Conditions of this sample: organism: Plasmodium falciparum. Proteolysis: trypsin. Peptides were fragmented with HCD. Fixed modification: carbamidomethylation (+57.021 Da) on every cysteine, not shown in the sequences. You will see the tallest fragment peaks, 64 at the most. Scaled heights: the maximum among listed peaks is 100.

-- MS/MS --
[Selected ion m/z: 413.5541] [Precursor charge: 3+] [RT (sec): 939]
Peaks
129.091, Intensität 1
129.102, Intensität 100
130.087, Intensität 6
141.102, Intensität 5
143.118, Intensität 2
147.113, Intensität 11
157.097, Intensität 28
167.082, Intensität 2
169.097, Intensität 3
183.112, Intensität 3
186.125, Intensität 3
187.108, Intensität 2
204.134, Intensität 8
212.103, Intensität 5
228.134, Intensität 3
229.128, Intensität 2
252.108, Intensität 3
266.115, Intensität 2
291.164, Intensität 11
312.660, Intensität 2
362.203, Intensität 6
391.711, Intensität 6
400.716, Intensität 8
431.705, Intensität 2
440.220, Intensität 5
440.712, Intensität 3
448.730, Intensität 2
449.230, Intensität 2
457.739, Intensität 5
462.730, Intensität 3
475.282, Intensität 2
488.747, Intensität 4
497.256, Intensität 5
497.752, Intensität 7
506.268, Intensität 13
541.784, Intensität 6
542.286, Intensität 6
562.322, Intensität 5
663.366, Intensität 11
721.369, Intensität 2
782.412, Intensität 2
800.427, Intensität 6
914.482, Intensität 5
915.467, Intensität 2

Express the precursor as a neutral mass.
Mass (neutral) 1237.640 Da, computed as (m/z − 1.00728) × 3.

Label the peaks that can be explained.
y(1) +K: 147.11
y(2) +G: 204.13
y(3) +S: 291.16
y(4) +A: 362.20
y(5) +L: 475.28
y(6) +S: 562.32
y(7) +T: 663.37
y(8) +H: 800.43
y(8) 2+: 400.72
y(9) 2+ +N: 457.74
y(10) 2+ +P: 506.27
y(11) 2+ +A: 541.78
b(2) +GV: 157.10
b(3) +A: 228.13
y(1)-NH3: 130.09
y(2)-H2O: 186.13
y(2)-NH3: 187.11
y(8)-H2O: 782.41
y(8)-H2O 2+: 391.71
y(9)-H2O 2+: 448.73
y(9)-NH3 2+: 449.23
y(10)-H2O 2+: 497.26
y(10)-NH3 2+: 497.75
a(2): 129.10
internal AP-CO: 141.10
internal AP: 169.10
internal PN: 212.10
internal NH: 252.11
y(11) 2+ 13C: 542.29

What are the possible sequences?
GVAPNHTSLASGK
Confidence in the match: very strong, 99%
Competing matches: n/a

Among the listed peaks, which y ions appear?
y1, y2, y3, y4, y5, y6, y7, y8, y9, y10 and y11.

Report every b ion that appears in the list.
b2 and b3.